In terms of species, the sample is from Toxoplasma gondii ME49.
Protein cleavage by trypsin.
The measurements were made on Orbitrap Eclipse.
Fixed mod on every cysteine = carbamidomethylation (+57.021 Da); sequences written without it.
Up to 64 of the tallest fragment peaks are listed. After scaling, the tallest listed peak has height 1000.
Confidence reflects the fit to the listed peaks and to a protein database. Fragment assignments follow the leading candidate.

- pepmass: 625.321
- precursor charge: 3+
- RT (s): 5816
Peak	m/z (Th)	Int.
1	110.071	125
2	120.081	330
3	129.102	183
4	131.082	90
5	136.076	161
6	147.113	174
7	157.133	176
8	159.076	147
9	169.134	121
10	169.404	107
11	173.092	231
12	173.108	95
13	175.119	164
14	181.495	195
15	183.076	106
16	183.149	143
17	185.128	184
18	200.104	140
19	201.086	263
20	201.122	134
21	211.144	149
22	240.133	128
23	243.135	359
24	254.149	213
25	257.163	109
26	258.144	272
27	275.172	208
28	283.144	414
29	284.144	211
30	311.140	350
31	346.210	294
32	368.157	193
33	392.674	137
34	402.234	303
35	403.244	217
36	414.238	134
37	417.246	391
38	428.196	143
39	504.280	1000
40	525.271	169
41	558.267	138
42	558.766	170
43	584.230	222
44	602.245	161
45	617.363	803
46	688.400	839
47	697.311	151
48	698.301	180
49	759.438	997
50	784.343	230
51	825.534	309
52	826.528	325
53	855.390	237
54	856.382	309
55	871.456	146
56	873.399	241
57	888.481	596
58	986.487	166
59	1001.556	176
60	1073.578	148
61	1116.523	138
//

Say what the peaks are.
504.280 [y5], 759.438 [y8], 688.400 [y7], 617.363 [y6], 888.481 [y9], 417.246 [y4], 243.135 [int EI], 346.210 [y3], 258.144 [y2-NH3], 201.086 [b2], 873.399 [b9], 855.390 [b9-H2O], 173.092 [a2], 784.343 [b8-H2O], 584.230 [b6-H2O], 275.172 [y2], 368.157 [b4-H2O], 185.128 [int AL], 129.102 [y1-H2O], 698.301 [b7-NH3], 157.133 [int AL-CO], 1001.556 [y10], 147.113 [y1], 986.487 [b10], 602.245 [b6], 697.311 [b7-H2O], 159.076 [int SA], 871.456 [y9-NH3], 200.104 [int AQ], 201.122 [int IS], 257.163 [y2-H2O], 183.076 [b2-H2O], 131.082 [int SA-CO]

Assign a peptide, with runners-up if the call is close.
EAANSEISALEAALSAAQK (confident)

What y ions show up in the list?
y1, y2, y3, y4, y5, y6, y7, y8, y9 and y10.